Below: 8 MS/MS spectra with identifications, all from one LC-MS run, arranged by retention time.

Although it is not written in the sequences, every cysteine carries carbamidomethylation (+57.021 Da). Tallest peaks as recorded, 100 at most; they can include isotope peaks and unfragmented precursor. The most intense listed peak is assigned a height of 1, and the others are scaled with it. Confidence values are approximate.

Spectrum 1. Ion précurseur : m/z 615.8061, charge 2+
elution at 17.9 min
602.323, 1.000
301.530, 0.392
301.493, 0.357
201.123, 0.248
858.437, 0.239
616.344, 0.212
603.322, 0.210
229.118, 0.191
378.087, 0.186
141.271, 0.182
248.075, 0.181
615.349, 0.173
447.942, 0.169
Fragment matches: y6 (602.32), a2 (201.12), y9 (858.44), y6 isotope (603.32), b2 (229.12)
Leading candidate: LDSGGAQPSTAAR [0.90]
Precursor error: -1.9 ppm
Share of listed intensity explained: 51%
Bonds covered: 3 of 12
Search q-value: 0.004
Precursor neutral mass: 1229.598 Da
Residues the ladder does not order: L1-D2, S3-G4, G5-Q7, P8-R13

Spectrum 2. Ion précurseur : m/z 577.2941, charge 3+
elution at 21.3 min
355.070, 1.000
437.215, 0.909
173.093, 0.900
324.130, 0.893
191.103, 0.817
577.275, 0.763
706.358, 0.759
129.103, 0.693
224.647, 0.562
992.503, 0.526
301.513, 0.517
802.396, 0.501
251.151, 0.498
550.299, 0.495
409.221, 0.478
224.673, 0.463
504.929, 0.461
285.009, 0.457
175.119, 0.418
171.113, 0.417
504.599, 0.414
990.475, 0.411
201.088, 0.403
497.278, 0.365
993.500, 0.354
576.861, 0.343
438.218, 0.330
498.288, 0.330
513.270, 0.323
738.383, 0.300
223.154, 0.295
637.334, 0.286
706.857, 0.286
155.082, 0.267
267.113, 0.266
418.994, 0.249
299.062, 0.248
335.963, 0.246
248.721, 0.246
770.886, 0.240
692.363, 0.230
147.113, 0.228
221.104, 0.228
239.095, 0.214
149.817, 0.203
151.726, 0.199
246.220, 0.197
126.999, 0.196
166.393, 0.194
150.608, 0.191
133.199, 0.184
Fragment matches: b4 (437.22), y2-H2O (173.09), internal-GEH (324.13), y2 (191.10), b13++ (706.36), b5 (550.30), a4 (409.22), b2 (171.11), b4 isotope (438.22), b7 (738.38), b6 (637.33), b13++ isotope (706.86)
Leading candidate: IGEHLSTPPRHEGQTA [0.90]
Precursor error: +3.5 ppm
Share of listed intensity explained: 33%
Bonds covered: 7 of 15
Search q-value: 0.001
From protein: Roadblock/LC7 domain-containing protein (OGH68_12045, A0ABY6I7D1)
Precursor neutral mass: 1728.860 Da
Residues the ladder does not order: I1-G2, E3-H4, P8-G13, T15-A16

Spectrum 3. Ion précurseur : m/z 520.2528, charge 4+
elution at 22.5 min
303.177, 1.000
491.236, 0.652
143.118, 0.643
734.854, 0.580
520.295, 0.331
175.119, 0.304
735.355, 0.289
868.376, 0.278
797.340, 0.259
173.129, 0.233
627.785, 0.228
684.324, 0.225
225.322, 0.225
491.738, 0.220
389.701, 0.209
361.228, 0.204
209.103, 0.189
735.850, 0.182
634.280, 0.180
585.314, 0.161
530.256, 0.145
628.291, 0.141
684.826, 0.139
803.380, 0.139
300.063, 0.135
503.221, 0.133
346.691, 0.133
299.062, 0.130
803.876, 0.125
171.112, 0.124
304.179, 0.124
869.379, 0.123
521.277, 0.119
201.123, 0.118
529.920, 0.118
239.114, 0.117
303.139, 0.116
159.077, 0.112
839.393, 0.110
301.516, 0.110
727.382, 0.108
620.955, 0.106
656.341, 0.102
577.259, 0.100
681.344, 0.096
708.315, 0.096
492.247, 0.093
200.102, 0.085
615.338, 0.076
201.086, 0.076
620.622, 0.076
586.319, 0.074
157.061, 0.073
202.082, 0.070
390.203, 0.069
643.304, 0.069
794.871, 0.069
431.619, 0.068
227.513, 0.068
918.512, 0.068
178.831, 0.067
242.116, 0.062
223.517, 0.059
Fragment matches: y8++ (491.24), y13++ (734.85), y1 (175.12), y13++ isotope (735.36), a2 (173.13), y11++ (627.79), y12++ (684.32), y8++ isotope (491.74), y11++ isotope (628.29), y12++ isotope (684.83), y14++ (803.38), y14++ isotope (803.88), b2 (201.12), y10++ (577.26), y14-NH3++ (794.87)
Leading candidate: VTSNAHTLTGDGQAACYRR [0.90]
Precursor error: +3.0 ppm
Share of listed intensity explained: 33%
Bonds covered: 8 of 18
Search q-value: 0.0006
From protein: Succinate dehydrogenase flavoprotein subunit (sdhA, A0ABY6ICP4)
Precursor neutral mass: 2076.982 Da
Residues the ladder does not order: V1-T2, S3-A5, G10-D11, G12-R18

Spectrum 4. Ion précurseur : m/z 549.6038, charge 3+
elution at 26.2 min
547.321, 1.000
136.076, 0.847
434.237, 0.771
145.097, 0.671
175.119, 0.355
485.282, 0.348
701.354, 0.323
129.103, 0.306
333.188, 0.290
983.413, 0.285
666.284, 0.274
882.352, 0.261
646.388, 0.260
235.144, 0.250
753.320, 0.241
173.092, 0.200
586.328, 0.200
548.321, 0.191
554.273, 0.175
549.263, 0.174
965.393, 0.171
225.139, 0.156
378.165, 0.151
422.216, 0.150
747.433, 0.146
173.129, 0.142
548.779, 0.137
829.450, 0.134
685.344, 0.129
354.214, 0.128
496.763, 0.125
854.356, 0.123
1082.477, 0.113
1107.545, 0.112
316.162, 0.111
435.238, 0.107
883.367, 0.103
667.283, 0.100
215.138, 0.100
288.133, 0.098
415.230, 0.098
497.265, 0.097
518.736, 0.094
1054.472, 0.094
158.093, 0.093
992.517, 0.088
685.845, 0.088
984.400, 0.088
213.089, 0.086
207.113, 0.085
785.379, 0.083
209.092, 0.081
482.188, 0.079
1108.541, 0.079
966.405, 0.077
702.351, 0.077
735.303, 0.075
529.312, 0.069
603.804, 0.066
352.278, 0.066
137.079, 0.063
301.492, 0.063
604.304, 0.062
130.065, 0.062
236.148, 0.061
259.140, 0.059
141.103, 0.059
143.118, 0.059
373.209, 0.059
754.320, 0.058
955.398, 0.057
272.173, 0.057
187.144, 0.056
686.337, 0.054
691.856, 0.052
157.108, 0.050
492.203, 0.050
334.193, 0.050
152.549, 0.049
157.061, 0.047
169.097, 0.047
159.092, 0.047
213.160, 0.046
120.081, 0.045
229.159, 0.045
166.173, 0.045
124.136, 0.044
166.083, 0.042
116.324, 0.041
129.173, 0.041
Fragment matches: y5 (547.32), y4 (434.24), y1 (175.12), y3 (333.19), b9-H2O (983.41), b6-H2O (666.28), b8-H2O (882.35), y6 (646.39), b7-H2O (753.32), y5 isotope (548.32), b4-H2O (422.22), y7 (747.43), b10-H2O (1082.48), y3-NH3 (316.16), y4 isotope (435.24), b6-H2O isotope (667.28), y1-NH3 (158.09), b9-NH3 (984.40), b2-H2O (209.09), y5-H2O (529.31), y2-NH3 (259.14), internal-LTGT (373.21), b7-H2O isotope (754.32), y1-H2O (157.11), b9-H2O++ (492.20), y3 isotope (334.19)
Leading candidate: EPGREDSETVLTGTR [0.90]
Precursor error: -0.7 ppm
Share of listed intensity explained: 40%
Bonds covered: 6 of 14
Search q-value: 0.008
From protein: Dihydroorotase (pyrC, A0ABY6I269)
Precursor neutral mass: 1645.790 Da
Residues the ladder does not order: E1-E8, G13-T14

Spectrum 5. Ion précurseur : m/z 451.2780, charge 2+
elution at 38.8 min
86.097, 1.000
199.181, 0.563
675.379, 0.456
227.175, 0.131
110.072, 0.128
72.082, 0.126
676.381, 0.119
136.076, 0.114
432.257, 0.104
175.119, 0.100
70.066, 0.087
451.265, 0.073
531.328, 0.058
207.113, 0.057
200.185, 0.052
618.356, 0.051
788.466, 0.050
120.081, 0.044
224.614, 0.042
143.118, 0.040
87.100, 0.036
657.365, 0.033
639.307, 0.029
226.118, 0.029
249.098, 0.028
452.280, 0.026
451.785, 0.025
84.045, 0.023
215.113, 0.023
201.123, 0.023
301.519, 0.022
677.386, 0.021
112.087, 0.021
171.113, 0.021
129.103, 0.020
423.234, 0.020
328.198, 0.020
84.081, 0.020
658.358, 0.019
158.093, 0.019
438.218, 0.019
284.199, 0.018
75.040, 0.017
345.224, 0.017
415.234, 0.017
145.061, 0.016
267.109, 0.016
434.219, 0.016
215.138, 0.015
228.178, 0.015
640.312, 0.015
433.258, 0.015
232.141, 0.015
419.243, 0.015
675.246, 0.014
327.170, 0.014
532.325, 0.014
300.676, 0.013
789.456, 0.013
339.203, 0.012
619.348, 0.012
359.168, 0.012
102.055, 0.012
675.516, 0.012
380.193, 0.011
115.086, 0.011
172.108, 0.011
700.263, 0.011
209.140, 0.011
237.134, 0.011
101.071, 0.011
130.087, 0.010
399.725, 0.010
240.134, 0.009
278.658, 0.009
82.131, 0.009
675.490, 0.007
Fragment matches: imm L/I (86.10), a2 (199.18), y7 (675.38), b2 (227.18), imm V (72.08), y7 isotope (676.38), y4 (432.26), y1 (175.12), y5 (531.33), a2 isotope (200.19), y6 (618.36), y8 (788.47), internal-LG-CO (143.12), imm L/I isotope (87.10), y7-H2O (657.37), y2-NH3 (215.11), internal-SL (201.12), y7 2nd isotope (677.39), imm R-NH3 (112.09), internal-LG (171.11), y3-NH3 (328.20), y7-NH3 (658.36), y1-NH3 (158.09), b3 (284.20), y3 (345.22), y4-NH3 (415.23), internal-GS (145.06), b2 isotope (228.18), y4 isotope (433.26), y2 (232.14), y6-H2O++ (300.68)
Leading candidate: LLGSVSLGR [0.99]
Precursor error: +2.4 ppm
Share of listed intensity explained: 74%
Bonds covered: 8 of 8
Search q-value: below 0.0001
Precursor neutral mass: 900.541 Da
Residues the ladder does not order: none

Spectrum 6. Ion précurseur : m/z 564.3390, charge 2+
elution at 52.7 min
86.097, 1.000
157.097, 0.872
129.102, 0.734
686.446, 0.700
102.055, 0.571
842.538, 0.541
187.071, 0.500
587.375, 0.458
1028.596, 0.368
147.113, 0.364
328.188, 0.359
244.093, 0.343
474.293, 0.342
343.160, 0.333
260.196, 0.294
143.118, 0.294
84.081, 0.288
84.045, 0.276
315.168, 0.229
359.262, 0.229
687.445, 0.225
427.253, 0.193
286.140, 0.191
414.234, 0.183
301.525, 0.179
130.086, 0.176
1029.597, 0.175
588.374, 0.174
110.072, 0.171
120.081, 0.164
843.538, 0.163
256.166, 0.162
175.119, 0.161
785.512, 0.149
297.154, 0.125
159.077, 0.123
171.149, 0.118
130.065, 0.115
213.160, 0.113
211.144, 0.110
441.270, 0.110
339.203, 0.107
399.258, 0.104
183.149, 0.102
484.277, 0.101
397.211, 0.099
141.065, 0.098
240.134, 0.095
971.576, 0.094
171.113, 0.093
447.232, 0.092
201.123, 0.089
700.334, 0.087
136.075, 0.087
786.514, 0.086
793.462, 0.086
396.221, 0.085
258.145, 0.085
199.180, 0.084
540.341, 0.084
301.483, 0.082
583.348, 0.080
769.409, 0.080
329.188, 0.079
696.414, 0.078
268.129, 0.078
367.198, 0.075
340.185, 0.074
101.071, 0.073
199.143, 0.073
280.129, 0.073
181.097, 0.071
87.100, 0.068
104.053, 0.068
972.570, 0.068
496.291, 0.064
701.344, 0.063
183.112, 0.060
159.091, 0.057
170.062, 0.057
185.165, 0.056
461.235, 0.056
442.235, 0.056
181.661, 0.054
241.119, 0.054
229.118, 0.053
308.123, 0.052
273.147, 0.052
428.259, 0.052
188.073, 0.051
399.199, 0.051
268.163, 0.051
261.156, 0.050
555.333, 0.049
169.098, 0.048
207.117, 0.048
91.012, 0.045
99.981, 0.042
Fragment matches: imm L/I (86.10), b2 (157.10), a2 (129.10), y6 (686.45), imm E (102.06), y8 (842.54), internal-GE (187.07), y5 (587.38), y10 (1028.60), y1 (147.11), internal-VLD (328.19), internal-GEG (244.09), y4 (474.29), b4 (343.16), y2 (260.20), imm K-NH3 (84.08), imm E-H2O (84.05), a4 (315.17), y3 (359.26), y6 isotope (687.45), internal-VVLD (427.25), b3 (286.14), a5 (414.23), y1-NH3 (130.09), y10 isotope (1029.60), y5 isotope (588.37), y8 isotope (843.54), internal-GVV (256.17), y7 (785.51), internal-GE-CO (159.08), internal-VV-CO (171.15), internal-VL (213.16), internal-LDVL (441.27), y9 (971.58), internal-LD-CO (201.12), y7 isotope (786.51), a3 (258.15), b8 (769.41), b3-H2O (268.13), internal-VV (199.14), imm L/I isotope (87.10), internal-VL-CO (185.17), b5 (442.24), internal-LD (229.12), internal-VVLD isotope (428.26), internal-GE isotope (188.07), parent-H2O++ (555.33)
Leading candidate: VGEGVVLDVLK [0.99]
Precursor error: +3.3 ppm
Share of listed intensity explained: 73%
Bonds covered: 10 of 10
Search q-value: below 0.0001
From protein: Isoprenyl transferase (OGH68_11390, A0ABY6I7S5)
Precursor neutral mass: 1126.663 Da
Residues the ladder does not order: none

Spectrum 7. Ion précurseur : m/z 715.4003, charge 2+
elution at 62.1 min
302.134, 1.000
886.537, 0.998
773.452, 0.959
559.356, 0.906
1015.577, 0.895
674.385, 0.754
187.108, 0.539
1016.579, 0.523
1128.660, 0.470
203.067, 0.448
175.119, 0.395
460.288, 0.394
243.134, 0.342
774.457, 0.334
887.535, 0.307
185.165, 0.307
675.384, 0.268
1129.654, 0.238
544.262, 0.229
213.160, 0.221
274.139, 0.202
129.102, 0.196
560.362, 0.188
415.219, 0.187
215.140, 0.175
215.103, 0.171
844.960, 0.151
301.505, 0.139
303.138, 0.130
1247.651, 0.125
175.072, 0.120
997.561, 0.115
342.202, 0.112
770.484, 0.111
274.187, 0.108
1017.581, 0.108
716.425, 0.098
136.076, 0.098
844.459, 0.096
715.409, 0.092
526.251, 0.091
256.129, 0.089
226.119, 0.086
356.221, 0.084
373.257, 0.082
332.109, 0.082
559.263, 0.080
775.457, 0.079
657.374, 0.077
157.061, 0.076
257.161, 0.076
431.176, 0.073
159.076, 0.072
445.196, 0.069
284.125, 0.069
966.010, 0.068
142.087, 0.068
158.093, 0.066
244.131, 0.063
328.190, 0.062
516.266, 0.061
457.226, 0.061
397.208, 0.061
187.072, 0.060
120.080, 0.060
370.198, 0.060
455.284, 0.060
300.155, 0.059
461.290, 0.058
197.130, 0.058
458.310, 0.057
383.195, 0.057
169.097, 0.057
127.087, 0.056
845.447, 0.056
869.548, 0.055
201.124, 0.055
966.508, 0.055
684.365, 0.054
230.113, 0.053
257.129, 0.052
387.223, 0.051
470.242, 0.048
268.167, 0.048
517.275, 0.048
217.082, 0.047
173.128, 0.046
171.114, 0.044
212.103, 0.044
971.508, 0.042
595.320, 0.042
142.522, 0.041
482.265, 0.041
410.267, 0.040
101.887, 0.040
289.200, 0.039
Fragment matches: b3 (302.13), y8 (886.54), y7 (773.45), y5 (559.36), y9 (1015.58), y6 (674.39), internal-VS (187.11), y9 isotope (1016.58), y10 (1128.66), b2 (203.07), y1 (175.12), y4 (460.29), internal-LE (243.13), y7 isotope (774.46), y8 isotope (887.54), internal-VL-CO (185.17), y6 isotope (675.38), y10 isotope (1129.65), b5 (544.26), internal-VL (213.16), a3 (274.14), y5 isotope (560.36), b4 (415.22), internal-LE-CO (215.14), internal-DV (215.10), b3 isotope (303.14), a2 (175.07), y9-H2O (997.56), internal-VLE (342.20), y2 (274.19), y9 2nd isotope (1017.58), b5-H2O (526.25), y3 (373.26), y7 2nd isotope (775.46), y2-NH3 (257.16), b3-H2O (284.13), y1-NH3 (158.09), a5 (516.27), internal-DVLE (457.23), b4-H2O (397.21), internal-VLEL (455.28), y4 isotope (461.29), internal-VS-H2O (169.10), a4 (387.22)
Leading candidate: SDVLELVDVSVVR [0.99]
Precursor error: +2.5 ppm
Share of listed intensity explained: 78%
Bonds covered: 11 of 12
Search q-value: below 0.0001
From protein: ABC transporter ATP-binding protein (OGH68_07805, A0ABY6I341)
Precursor neutral mass: 1428.786 Da
Residues the ladder does not order: S1-D2

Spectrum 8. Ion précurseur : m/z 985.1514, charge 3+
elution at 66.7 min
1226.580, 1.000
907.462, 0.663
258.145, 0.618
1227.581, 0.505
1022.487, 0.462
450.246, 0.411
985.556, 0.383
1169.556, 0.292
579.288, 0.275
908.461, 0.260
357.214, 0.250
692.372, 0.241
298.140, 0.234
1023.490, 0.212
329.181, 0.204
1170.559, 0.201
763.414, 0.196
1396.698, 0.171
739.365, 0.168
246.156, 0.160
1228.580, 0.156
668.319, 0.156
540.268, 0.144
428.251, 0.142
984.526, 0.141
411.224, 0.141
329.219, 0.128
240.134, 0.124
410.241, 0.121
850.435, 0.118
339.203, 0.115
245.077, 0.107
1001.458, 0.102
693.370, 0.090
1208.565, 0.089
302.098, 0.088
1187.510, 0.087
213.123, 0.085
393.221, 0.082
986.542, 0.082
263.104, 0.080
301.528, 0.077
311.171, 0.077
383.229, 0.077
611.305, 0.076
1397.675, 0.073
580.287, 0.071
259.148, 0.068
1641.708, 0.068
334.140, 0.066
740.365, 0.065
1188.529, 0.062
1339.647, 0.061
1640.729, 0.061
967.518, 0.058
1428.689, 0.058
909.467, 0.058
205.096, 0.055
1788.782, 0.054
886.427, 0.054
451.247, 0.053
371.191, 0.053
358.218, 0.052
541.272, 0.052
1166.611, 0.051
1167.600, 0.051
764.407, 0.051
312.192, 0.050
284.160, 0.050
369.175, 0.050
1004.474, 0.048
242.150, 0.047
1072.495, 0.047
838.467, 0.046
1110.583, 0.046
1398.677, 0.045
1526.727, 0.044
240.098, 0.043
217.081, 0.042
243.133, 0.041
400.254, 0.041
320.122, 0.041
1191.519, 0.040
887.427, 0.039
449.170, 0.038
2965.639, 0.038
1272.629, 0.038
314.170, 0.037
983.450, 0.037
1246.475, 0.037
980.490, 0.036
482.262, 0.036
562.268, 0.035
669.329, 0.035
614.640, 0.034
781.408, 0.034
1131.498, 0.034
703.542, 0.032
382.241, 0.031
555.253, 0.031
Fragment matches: y12 (1226.58), y9 (907.46), b3 (258.15), y12 isotope (1227.58), y10 (1022.49), y4 (450.25), y11 (1169.56), y5 (579.29), y9 isotope (908.46), b4 (357.21), y6 (692.37), internal-PAE (298.14), y10 isotope (1023.49), internal-GSAI (329.18), y11 isotope (1170.56), y7 (763.41), y14 (1396.70), y2 (246.16), y12 2nd isotope (1228.58), internal-PAELE (540.27), b5 (428.25), internal-PAEL (411.22), a4 (329.22), b3-H2O (240.13), b5-H2O (410.24), y8 (850.44), b4-H2O (339.20), internal-DE (245.08), y6 isotope (693.37), y12-H2O (1208.57), internal-DEG (302.10), y3 (393.22), internal-FD (263.10), y5 isotope (580.29), b3 isotope (259.15), internal-AFD (334.14), y13 (1339.65), y16 (1640.73), b10 (967.52), b14 (1428.69), y9 2nd isotope (909.47), internal-GF (205.10), y4 isotope (451.25), internal-LEQ (371.19), b4 isotope (358.22), internal-PAELE isotope (541.27), b12 (1166.61), internal-APAE (369.18), y10-H2O (1004.47), internal-AVA (242.15), b9 (838.47), internal-DE-CO (217.08), internal-EL (243.13), a5 (400.25), internal-GFD (320.12), internal-FDEG (449.17), internal-AEL (314.17), y5-NH3 (562.27)
Leading candidate: SVAVAPAELEQAFDEGIGFDGSAIEGFAR [0.99]
Precursor error: +6.2 ppm
Share of listed intensity explained: 77%
Bonds covered: 21 of 28
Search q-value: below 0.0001
From protein: Glutamine synthetase family protein (OGH68_09860, A0ABY6I7N5)
Precursor neutral mass: 2952.432 Da
Residues the ladder does not order: S1-A3, P6-L9, Q11-A12, A28-R29

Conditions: The sample analysed here came from Streptomyces peucetius subsp. caesius. The industrial Streptomyces peucetius strain G001 was engineered with aclarubicin and rhodomycin pathway genes and a dnrS deletion to produce N,N-dimethylated anthracyclines. Label-free quantitative proteomics of the engineered strain MAG304, grown in E1 medium and harvested after 2, 3 or 4 days, was used to check whether the P450 DoxA is abundant enough. Peptides were produced with trypsin as the protease. Instrument and fragmentation method: Q Exactive HF, HCD.